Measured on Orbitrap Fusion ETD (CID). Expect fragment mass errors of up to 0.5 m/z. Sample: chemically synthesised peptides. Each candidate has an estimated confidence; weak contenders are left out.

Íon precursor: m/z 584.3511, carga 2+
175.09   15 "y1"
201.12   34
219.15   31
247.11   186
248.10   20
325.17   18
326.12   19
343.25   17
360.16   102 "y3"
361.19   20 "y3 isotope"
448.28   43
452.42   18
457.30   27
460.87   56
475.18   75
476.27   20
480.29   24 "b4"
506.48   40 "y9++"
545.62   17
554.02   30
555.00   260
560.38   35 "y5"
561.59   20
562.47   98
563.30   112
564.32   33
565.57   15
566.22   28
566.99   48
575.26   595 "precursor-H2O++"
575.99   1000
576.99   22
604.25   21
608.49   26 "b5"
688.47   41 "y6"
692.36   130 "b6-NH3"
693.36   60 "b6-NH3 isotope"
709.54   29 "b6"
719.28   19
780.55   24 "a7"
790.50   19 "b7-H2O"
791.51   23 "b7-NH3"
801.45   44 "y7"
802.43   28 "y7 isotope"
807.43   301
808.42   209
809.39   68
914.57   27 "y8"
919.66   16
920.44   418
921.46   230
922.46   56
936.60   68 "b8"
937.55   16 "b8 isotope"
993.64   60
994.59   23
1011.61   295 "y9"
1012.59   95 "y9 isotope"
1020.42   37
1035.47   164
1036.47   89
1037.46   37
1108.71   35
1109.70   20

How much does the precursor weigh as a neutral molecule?
Subtract 1.00728 from the m/z and multiply the result by 2: 1166.688 Da.

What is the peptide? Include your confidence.
1. RPLIQTVQGR (confidence 99%)

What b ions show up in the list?
b4, b5, b6 and b8.

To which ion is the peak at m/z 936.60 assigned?
The peak at m/z 936.60 comes from b8, that is, the first 8 residues (RPLIQTVQ), charge 1+.

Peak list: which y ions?
y1, y3, y5, y6, y7, y8 and y9.